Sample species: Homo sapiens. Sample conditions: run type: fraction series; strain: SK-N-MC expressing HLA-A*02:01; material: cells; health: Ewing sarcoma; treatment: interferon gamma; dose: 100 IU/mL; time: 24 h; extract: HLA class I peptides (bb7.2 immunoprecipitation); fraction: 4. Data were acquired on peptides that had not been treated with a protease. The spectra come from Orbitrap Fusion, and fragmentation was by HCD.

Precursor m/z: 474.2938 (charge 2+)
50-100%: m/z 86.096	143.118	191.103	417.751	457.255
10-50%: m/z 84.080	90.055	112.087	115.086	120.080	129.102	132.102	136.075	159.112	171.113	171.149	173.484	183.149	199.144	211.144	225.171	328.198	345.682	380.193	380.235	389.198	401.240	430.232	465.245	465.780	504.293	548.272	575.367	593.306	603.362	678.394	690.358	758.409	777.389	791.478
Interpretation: RLFSVRGL 0.99
Modifications: none
Molecular formula: C43H74N14O10
Bond coverage: 6 of 7
Protein: Splicing regulator SDE2 (SDE2, Q6IQ49)
Species: Homo sapiens
Order not shown by the fragments: F3-S4
Assignments:
86.096,immonium L/I
112.087,immonium R-17
120.080,immonium F
132.102,y1
171.113,y2-18
328.198,y3-17
380.235,b6(2+)
465.780,prec-17(2+)
504.293,b4
575.367,a5
603.362,b5
678.394,y6
791.478,y7